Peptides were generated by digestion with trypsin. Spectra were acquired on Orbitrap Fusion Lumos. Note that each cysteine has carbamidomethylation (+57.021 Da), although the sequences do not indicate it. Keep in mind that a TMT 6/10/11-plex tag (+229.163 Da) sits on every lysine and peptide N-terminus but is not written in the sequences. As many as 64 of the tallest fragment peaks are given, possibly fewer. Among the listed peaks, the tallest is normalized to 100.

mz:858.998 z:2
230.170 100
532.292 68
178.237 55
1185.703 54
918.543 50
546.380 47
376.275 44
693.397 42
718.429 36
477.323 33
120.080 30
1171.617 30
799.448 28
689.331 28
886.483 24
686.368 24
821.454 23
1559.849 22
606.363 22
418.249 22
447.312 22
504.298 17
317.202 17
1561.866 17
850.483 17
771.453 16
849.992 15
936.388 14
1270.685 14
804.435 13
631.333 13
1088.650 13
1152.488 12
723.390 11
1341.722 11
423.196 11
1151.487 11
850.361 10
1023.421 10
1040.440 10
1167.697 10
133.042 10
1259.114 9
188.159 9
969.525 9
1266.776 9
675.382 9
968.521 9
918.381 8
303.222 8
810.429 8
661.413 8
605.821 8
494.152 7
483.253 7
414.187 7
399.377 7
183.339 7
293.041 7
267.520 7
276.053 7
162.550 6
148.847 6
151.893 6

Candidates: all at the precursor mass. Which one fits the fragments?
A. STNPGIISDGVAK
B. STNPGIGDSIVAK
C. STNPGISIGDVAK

Final answer: C, STNPGISIGDVAK.

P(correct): 99%
What each peak is: 376.275 [y1]; 447.312 [y2]; 546.380 [y3]; 661.413 [y4]; 718.429 [y5]; 918.543 [y7]; 1088.650 [y9]; 1185.703 [y10]; 317.202 [b1]; 418.249 [b2]; 532.292 [b3]; 686.368 [b5]; 799.448 [b6]; 886.483 [b7]; 1171.617 [b10]; 1270.685 [b11]; 1341.722 [b12]; 1167.697 [y10-H2O]; 504.298 [a3]; 771.453 [a6]; 849.992 [parent-H2O^2]; 850.483 [parent-NH3^2]; 230.170 [whole tag]
Probable second peptide in the scan: TENDCSSQFCM(ox)FQSETK, charge 3, m/z 858.38; its peaks: 477.323 [y2]; 606.363 [y3]; 689.331 [b4]; 693.397 [y4]; 821.454 [y5]; 936.388 [b6]; 968.521 [y6]; 1023.421 [b7]; 1151.487 [b8]